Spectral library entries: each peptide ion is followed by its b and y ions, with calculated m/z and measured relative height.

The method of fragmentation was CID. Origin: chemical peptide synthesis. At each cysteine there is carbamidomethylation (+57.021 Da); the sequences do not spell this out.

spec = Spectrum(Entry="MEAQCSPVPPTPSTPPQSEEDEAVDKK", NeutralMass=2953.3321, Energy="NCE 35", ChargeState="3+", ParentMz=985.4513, mz_values=np.array([460.186,575.267,620.217,687.823,689.383,707.249,736.349,786.873,804.302,878.915,903.370,933.452,1026.492,1124.553,1168.069,1198.523,1248.084,1312.113,1347.632,1471.691,1483.656]), intensity_values=np.array([1,1,1,1,3,3,32,2,2,26,26,2,100,26,13,9,10,1,2,1,10]), annotation=["b4","y10(2+)","b5","y12(2+)","y6","b6","y13(2+)","y14(2+)","b7","y16(2+)","b8","y8","y19(2+)","y21(2+)","y22(2+)","b11","y23(2+)","y24(2+)","y25(2+)","y13","b14"])

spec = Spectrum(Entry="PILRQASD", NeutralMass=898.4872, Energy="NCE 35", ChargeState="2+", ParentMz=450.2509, mz_values=np.array([134.045,211.144,221.077,240.668,292.114,304.698,324.228,340.216,383.732,401.725,420.173,480.329,576.274,608.388,679.425,689.358,766.457,802.442]), intensity_values=np.array([2,25,14,2,1,4,5,16,43,3,3,7,17,6,25,100,8,12]), annotation=["y1","b2","y2","b4(2+)","y3","b5(2+)","b3","b6(2+)","b7(2+)","y7(2+)","y4","b4","y5","b5","b6","y6","b7","y7"])

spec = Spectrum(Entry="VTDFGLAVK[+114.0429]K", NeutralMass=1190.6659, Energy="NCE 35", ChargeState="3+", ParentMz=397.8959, mz_values=np.array([147.113,201.123,244.663,280.182,316.150,336.724,365.235,389.251,438.769,463.219,488.319,496.282,520.240,523.287,546.806,559.356,633.324,672.440,704.361,729.462,803.430,876.530]), intensity_values=np.array([6,27,23,55,3,7,10,55,26,2,77,100,37,3,61,64,45,3,20,11,1,1]), annotation=["y1","b2","y3(2+)","y4(2+)","b3","y5(2+)","y6(2+)","y2","y7(2+)","b4","y3","y8(2+)","b5","b9(2+)","y9(2+)","y4","b6","y5","b7","y6","b8","y7"])

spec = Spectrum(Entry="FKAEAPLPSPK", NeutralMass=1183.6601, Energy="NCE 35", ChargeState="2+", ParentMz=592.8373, mz_values=np.array([244.166,276.171,347.208,428.250,476.250,519.303,519.785,541.334,547.287,638.387,709.424,757.424,838.467,909.504,941.509]), intensity_values=np.array([4,25,7,10,6,9,8,8,15,31,19,10,22,100,6]), annotation=["y2","b2","b3","y4","b4","y10(2+)","b10(2+)","y5","b5","y6","y7","b7","y8","y9","b9"])

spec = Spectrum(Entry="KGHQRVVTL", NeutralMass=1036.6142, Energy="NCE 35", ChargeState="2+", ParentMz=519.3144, mz_values=np.array([186.124,226.124,233.150,304.175,323.183,332.218,353.709,403.243,426.756,431.286,451.241,453.767,455.267,587.388,607.342,706.411,715.446,805.479,852.505,909.526]), intensity_values=np.array([6,2,27,8,8,3,10,63,100,11,3,52,56,8,8,6,30,8,13,25]), annotation=["b2","b4(2+)","y2","b5(2+)","b3","y3","b6(2+)","b7(2+)","y7(2+)","y4","b4","b8(2+)","y8(2+)","y5","b5","b6","y6","b7","y7","y8"])

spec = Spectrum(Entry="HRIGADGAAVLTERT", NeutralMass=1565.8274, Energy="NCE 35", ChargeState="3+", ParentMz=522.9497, mz_values=np.array([276.167,294.167,310.174,325.672,354.183,359.708,389.701,395.227,405.209,425.220,459.256,464.273,474.754,506.257,516.770,531.296,581.820,619.341,637.341,646.341,650.337,707.358,715.392,718.409,724.392,778.395,789.446,849.433,917.505,948.501]), intensity_values=np.array([3,2,5,15,4,3,32,2,16,100,2,4,99,67,1,29,14,82,4,3,3,2,1,23,9,9,9,19,4,8]), annotation=["y2","b2","y5(2+)","b6(2+)","b7(2+)","y6(2+)","b8(2+)","y7(2+)","y3","b9(2+)","y9(2+)","b4","b10(2+)","y4","y10(2+)","b11(2+)","b12(2+)","y5","y13(2+)","b13(2+)","b6","b7","y14(2+)","y6","b14(2+)","b8","y7","b9","y9","b10"])